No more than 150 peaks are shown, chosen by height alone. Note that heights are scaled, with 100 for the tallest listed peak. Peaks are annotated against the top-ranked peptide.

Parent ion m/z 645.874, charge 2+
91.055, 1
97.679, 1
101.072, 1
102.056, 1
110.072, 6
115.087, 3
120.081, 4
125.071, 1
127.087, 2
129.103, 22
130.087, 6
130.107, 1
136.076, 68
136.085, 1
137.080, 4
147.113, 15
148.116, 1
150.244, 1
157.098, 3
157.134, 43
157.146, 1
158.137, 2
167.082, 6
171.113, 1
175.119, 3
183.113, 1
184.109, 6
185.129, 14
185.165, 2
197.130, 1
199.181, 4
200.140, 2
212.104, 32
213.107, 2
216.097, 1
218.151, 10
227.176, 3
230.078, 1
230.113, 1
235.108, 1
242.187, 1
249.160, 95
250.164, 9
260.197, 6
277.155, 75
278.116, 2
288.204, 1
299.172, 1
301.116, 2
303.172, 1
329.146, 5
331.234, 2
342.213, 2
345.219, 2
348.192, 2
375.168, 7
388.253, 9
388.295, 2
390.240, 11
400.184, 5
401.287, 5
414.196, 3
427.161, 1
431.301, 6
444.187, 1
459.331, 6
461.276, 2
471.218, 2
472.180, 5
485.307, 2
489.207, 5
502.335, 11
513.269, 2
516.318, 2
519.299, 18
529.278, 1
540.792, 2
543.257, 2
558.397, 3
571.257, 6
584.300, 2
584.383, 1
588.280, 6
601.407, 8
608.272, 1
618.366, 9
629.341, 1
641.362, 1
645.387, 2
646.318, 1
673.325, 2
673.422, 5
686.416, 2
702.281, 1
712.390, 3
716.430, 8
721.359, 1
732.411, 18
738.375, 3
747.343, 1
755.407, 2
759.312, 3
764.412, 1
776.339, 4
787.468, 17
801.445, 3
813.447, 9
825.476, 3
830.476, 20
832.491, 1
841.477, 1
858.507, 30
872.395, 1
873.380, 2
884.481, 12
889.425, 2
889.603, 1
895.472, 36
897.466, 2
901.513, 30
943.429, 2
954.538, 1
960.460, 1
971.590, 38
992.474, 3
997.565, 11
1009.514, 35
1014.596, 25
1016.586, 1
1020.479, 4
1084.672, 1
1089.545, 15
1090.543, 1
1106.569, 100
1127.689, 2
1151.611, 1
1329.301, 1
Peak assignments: 147.113 -> y1 +K, 260.197 -> y2 +L, 431.301 -> y3 +K(+43.01), 502.335 -> y4 +A, 601.407 -> y5 +V, 716.430 -> y6 +D, 830.476 -> y7 +N, 901.513 -> y8 +A, 1014.596 -> y9 +L, 1127.689 -> y10 +L, 277.155 -> b2 +YL, 390.240 -> b3 +L, 461.276 -> b4 +A, 129.103 -> y1-18, 130.087 -> y1-17, 242.187 -> y2-18, 485.307 -> y4-17, 584.383 -> y5-17, 813.447 -> y7-17, 884.481 -> y8-17, 997.565 -> y9-17, 673.325 -> b6-17, 249.160 -> a2, 157.134 -> int(LA-28), 171.113 -> int(VA), 185.129 -> int(LA), 199.181 -> int(LL-28), 227.176 -> int(LL), 230.078 -> int(ND), 299.172 -> int(LAN), 301.116 -> int(AND), 329.146 -> int(NDV), 342.213 -> int(VAK(+43.01)), 400.184 -> int(ANDV), 414.196 -> int(LAND), 136.076 -> imm(Y), 130.107 -> y1-18 13C, 137.080 -> imm(Y) 13C, 148.116 -> y1 13C, 158.137 -> int(LA-28) 13C, 250.164 -> a2 13C
Putative peptide: YLLANDVAK(+43.01)LK (probable, 90%)
Modifications: carbamylation on K9; Chemical formula: C59H99N15O17; Calculated mass: 1289.7343 Da; Share of listed intensity explained: 50%; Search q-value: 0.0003

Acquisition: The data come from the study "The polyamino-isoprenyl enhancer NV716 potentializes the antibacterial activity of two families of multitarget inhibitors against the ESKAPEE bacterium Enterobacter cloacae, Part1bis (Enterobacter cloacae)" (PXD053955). Origin (species): Enterobacter cloacae. Sample conditions: strain: ATCC 23355; material: cell lysate; extract: streptavidin enrichment of click-labelled proteins. Cleavage enzyme: trypsin. Spectra were acquired on Q Exactive Plus. Charge deconvolution was applied to those fragments whose charge was readable.